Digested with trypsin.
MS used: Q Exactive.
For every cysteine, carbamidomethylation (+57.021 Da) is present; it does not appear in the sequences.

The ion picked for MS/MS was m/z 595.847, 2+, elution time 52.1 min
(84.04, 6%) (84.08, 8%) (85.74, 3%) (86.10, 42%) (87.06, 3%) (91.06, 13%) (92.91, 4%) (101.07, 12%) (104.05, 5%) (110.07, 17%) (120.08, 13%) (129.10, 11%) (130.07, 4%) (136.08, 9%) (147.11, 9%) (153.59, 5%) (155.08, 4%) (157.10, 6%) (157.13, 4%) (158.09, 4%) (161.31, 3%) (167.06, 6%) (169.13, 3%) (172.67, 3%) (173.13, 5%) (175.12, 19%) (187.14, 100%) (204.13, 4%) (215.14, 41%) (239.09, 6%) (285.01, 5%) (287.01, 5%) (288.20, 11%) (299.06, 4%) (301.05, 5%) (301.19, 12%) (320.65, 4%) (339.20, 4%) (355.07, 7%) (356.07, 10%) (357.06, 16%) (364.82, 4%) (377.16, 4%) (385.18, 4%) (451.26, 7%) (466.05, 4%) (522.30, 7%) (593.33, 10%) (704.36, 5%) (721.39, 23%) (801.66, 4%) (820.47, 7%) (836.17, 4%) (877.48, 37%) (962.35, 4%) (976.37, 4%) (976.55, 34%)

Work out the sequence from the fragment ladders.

The precursor at m/z 595.847, charge 2+, has a neutral mass of 1189.679 Da.

y-ion series, C-terminus onward, starting at 19.018 (water plus a proton):
y1 175.12: +156.10 = R
y2 288.20: +113.08 = L/I
y3 451.26: +163.06 = Y
y4 522.30: +71.04 = A
y5 593.33: +71.03 = A
y6 721.39: +128.06 = Q
y7 820.47: +99.08 = V
y8 877.48: +57.01 = G
y9 976.55: +99.07 = V
Delta (MH+ - last y): 214.14 = a gap, perhaps L/I + T

The steps fix [214.14]VGVQAAYLR, where a mass stands for residues that they leave open. Each L may be isoleucine.

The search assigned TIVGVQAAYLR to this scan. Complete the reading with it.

214.14 = TI (calculated 214.132)
Total: 1189.682 Da calculated, 1189.679 Da from the precursor.

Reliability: very high
Ion assignments: [(175.12, "y1"), (288.20, "y2"), (451.26, "y3"), (522.30, "y4"), (593.33, "y5"), (721.39, "y6"), (820.47, "y7"), (877.48, "y8"), (976.55, "y9"), (215.14, "b2"), (158.09, "y1-NH3"), (704.36, "y6-NH3"), (187.14, "a2"), (129.10, "int. VG-CO"), (157.10, "int. VG"), (84.04, "immonium Q-NH3"), (86.10, "immonium L/I"), (101.07, "immonium Q"), (136.08, "immonium Y")]